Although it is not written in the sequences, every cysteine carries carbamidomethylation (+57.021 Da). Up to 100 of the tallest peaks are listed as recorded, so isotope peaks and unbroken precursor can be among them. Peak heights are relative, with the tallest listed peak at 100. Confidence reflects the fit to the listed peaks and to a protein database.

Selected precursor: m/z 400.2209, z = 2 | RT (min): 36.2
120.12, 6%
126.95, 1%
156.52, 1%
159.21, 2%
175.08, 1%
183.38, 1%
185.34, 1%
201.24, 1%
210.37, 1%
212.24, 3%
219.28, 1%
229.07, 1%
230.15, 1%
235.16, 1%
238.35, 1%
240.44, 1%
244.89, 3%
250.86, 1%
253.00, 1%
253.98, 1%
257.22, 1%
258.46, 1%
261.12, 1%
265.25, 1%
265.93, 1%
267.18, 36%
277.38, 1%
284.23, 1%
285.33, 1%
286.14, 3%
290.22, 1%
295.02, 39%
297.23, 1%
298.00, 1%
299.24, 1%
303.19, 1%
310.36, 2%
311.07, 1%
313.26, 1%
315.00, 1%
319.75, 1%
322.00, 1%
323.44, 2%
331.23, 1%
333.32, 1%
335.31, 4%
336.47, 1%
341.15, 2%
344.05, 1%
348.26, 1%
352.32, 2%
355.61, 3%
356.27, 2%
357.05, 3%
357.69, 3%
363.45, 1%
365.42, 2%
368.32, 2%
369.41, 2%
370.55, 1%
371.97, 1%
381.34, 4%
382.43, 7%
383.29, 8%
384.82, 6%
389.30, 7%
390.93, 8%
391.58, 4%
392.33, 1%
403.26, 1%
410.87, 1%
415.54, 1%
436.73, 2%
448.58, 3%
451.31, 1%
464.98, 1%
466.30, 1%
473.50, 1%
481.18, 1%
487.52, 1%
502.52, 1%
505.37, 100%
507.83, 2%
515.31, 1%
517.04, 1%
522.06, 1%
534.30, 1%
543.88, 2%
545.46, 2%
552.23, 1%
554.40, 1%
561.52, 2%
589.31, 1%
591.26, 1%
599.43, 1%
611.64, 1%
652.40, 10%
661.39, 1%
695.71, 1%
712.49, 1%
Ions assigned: 335.31 is y3+ | 505.37 is y5+ | 652.40 is y6+ | 295.02 is b2+ | 267.18 is a2+
Shortlist: {"FFGISTK": "likely"}
Observed mass: 798.427 Da

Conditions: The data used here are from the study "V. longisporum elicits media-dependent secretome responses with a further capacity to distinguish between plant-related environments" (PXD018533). organism=Verticillium longisporum. Sample details: strain: Vl43; material: culture supernatant (exoproteome); medium: simulated xylem medium; time: 4 days in test medium after 4 days pre-culture. Digestion of the proteins employed trypsin. MS instrument: LTQ Orbitrap Velos | fragmentation: CID. Fragment m/z values are accurate only to about 0.5.